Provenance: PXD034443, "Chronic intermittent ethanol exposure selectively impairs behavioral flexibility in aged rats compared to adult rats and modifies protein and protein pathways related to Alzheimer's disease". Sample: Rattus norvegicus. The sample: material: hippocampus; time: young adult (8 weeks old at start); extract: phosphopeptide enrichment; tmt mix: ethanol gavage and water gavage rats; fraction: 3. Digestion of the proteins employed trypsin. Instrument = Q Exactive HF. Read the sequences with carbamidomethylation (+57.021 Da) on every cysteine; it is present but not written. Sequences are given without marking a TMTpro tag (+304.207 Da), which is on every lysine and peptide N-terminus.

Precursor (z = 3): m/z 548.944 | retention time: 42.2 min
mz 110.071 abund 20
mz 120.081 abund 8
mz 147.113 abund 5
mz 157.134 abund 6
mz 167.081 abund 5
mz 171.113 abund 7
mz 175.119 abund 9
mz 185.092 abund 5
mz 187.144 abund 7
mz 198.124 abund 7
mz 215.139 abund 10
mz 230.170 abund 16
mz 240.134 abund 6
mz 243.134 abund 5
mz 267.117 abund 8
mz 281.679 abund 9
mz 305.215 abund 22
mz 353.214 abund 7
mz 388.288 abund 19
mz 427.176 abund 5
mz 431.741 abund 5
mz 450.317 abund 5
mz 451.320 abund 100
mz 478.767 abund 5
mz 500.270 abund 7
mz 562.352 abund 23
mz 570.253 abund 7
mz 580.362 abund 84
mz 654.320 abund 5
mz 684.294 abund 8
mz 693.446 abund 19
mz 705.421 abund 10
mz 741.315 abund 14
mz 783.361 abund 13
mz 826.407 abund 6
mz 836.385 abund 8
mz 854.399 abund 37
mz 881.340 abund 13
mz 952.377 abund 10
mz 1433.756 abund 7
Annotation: 215.139 internal IE-28; 243.134 internal IE; 281.679 y2-18^2+; 305.215 cleaved tag; 451.320 y1; 562.352 y2-18; 580.362 y2; 654.320 b3-98; 693.446 y3; 783.361 b4-98; 854.399 b5-98; 881.340 b4; 952.377 b5
Sequences that fit:
* S(ph)LS(ph)EAIEK | 99%
Calculated monoisotopic mass: 1643.8070 Da; Share of listed intensity explained: 61%; Bond coverage: 4 of 7; Species: Rattus norvegicus; Stretches of unproven order: S1-E4